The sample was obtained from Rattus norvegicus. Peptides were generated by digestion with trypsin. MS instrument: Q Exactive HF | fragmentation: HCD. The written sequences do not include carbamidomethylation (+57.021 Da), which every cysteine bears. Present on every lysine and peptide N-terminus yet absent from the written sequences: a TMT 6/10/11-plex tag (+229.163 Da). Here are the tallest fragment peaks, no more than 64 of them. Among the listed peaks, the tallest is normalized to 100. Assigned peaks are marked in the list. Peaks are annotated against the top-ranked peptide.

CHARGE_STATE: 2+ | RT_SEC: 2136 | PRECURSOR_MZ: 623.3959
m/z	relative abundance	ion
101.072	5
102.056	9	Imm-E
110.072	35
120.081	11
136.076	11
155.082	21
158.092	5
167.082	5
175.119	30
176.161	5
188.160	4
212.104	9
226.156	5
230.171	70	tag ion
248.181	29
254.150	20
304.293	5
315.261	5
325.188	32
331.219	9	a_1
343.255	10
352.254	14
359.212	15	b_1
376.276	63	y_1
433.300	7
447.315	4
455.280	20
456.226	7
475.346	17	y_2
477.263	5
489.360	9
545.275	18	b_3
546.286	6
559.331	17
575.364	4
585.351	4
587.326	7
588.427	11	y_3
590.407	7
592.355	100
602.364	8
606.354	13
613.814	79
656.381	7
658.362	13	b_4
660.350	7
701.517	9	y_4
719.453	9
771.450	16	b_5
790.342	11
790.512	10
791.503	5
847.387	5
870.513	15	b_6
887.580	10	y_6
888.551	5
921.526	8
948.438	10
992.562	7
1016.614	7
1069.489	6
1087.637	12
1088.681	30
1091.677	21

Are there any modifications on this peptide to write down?
None to report.

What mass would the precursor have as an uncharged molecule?
A neutral mass of 1244.777 Da follows from (m/z − 1.00728) × 2.

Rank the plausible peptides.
{"EGELLVK": 0.90}